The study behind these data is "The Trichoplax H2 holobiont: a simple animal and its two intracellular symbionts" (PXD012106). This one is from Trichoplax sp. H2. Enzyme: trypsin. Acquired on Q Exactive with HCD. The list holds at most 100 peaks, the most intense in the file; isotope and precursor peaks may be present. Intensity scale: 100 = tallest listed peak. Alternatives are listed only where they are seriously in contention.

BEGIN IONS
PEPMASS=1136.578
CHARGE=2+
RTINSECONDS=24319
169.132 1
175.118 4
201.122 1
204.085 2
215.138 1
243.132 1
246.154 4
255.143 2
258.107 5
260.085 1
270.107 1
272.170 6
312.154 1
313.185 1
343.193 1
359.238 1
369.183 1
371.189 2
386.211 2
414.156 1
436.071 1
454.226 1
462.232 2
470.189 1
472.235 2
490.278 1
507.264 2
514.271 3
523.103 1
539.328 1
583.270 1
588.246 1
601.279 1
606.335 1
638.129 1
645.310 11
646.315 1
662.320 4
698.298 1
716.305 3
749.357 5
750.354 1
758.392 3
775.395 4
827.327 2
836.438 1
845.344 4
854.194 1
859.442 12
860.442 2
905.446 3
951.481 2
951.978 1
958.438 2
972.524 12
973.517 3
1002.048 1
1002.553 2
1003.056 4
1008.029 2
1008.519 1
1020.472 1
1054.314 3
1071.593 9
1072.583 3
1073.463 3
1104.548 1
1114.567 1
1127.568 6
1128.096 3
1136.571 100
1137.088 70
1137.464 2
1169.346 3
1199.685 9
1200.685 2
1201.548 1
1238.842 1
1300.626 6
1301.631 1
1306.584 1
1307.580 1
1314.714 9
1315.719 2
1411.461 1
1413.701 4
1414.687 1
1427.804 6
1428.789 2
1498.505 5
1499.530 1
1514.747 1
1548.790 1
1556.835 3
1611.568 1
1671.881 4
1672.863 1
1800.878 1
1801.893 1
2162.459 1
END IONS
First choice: AGELTEDEIDKVITIMQNPR 99%
Modified residues: none | Chemical formula: C96H162N26O35S | Intensity explained: 61% | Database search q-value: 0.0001 | Protein match: Small ribosomal subunit protein uS13 (TRIADDRAFT_35456, B3RN79) | Protein positions: 57-76 | Neutral mass: 2271.141 Da | Order taken from the database: A1-E3
Peak assignments: 175.118: y_1 | 272.170: y_2 | 386.211: y_3 | 514.271: y_4 | 645.310: y_5 | 758.392: y_6 | 859.442: y_7 | 972.524: y_8 | 1071.593: y_9 | 1199.685: y_10 | 1314.714: y_11 | 1427.804: y_12 | 1556.835: y_13 | 1671.881: y_14 | 836.438: y_14++ | 951.481: y_16++ | 1008.029: y_17++ | 258.107: b_3 | 371.189: b_4 | 472.235: b_5 | 601.279: b_6 | 716.305: b_7 | 845.344: b_8 | 958.438: b_9 | 1073.463: b_10 | 1201.548: b_11 | 1300.626: b_12 | 1413.701: b_13 | 1514.747: b_14 | 255.143: y_2-NH3 | 369.183: y_3-NH3 | 454.226: b_5-H2O | 583.270: b_6-H2O | 698.298: b_7-H2O | 343.193: a_4 | 1127.568: precursor-H2O++ | 1136.571: precursor++ | 215.138: int LT | 243.132: int EL | 646.315: y_5 13C | 860.442: y_7 13C | 951.978: y_16++ 13C | 1200.685: y_10 13C | 1301.631: b_12 13C | 1315.719: y_11 13C
Likely co-fragmented peptide: TTPVDEYGESLAMYLVESDGNDDGVSGDMIAR, 3+, precursor 1136.17. Ions: 246.154: y_2 | 359.238: y_3 | 490.278: y_4 | 749.357: y_7 | 905.446: y_9 | 1020.472: y_10